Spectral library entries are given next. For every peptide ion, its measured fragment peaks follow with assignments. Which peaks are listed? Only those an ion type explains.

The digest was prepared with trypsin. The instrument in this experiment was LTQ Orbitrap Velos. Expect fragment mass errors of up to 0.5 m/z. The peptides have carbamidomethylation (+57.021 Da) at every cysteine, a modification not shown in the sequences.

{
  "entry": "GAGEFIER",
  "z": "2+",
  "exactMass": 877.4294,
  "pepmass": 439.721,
  "MZ": [129.13, 175.11, 186.21, 304.27, 315.24, 375.85, 411.56, 417.33, 444.28, 462.27, 557.42, 558.32, 564.37, 565.36, 575.30, 686.44, 693.40, 694.47, 704.52, 732.47, 750.47, 751.47],
  "intensity": [4, 10, 3, 24, 23, 19, 8, 19, 6, 10, 10, 3, 100, 26, 10, 3, 9, 3, 6, 4, 63, 23],
  "label": ["b2", "y1", "b3", "y2", "b4", "y6++", "y7++", "y3", "b5-H2O", "b5", "b6-H2O", "b6-H2O isotope", "y4", "y4 isotope", "b6", "b7-H2O", "y5", "y5 isotope", "b7", "y6-H2O", "y6", "y6 isotope"]
}
Certainty: 0.99